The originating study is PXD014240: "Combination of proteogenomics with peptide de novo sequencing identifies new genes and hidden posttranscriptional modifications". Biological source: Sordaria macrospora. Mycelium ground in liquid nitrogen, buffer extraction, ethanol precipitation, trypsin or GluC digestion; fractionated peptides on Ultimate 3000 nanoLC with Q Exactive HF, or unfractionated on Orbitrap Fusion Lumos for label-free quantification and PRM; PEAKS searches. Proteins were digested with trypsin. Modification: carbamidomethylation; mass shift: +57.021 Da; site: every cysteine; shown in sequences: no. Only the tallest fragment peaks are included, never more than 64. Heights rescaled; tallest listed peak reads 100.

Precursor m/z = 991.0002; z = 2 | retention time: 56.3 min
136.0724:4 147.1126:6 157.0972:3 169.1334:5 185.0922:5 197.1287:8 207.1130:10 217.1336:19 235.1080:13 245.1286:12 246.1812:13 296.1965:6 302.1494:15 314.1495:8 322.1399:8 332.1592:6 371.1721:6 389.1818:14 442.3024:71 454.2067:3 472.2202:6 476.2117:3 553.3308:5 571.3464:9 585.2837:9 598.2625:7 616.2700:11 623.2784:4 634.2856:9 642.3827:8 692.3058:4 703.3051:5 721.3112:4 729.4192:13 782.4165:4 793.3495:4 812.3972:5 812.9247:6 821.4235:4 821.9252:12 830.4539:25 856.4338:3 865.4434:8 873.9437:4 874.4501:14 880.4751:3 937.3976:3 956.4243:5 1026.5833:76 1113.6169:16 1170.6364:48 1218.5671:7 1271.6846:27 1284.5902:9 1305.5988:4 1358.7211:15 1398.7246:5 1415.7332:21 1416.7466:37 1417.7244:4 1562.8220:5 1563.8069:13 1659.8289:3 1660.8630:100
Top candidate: AYSPFGSTGSPVTSAEPVVK
P(correct): 99%
Close rivals: none
Formula: C89H137N21O30
Calculated monoisotopic mass: 1979.9840 Da
Error: +0.9 ppm
Backbone bonds with an ion: 16 of 19
From protein: NADP-dependent oxidoreductase domain-containing protein (SMACR_06811, A0A8S8ZJY3)
Location: 209-228
Species: Sordaria macrospora
Precursor neutral mass: 1979.986 Da
Interpreted peaks: y1 +K = 147.1126 | y2 +V = 246.1812 | y4 +PV = 442.3024 | y5 +E = 571.3464 | y6 +A = 642.3827 | y7 +S = 729.4192 | y8 +T = 830.4539 | y10 +PV = 1026.5833 | y11 +S = 1113.6169 | y12 +G = 1170.6364 | y13 +T = 1271.6846 | y14 +S = 1358.7211 | y15 +G = 1415.7332 | y16 +F = 1562.8220 | y18++ +SP = 873.9437 | b2 +AY = 235.1080 | b3 +S = 322.1399 | b6 +PFG = 623.2784 | y5-H2O = 553.3308 | y15-NH3 = 1398.7246 | y17-H2O++ = 821.4235 | y17-NH3++ = 821.9252 | y18-NH3++ = 865.4434 | b7-H2O = 692.3058 | b8-H2O = 793.3495 | b10-H2O = 937.3976 | a2 = 207.1130 | internal SP-CO = 157.0972 | internal PV-CO = 169.1334 | internal SP = 185.0922 | internal PV = 197.1287 | internal PF-CO = 217.1336 | internal PF = 245.1286 | internal PVV = 296.1965 | internal PFG = 302.1494 | internal SPF-H2O = 314.1495 | internal SPF = 332.1592 | internal SPFG = 389.1818 | internal PVTSAE = 585.2837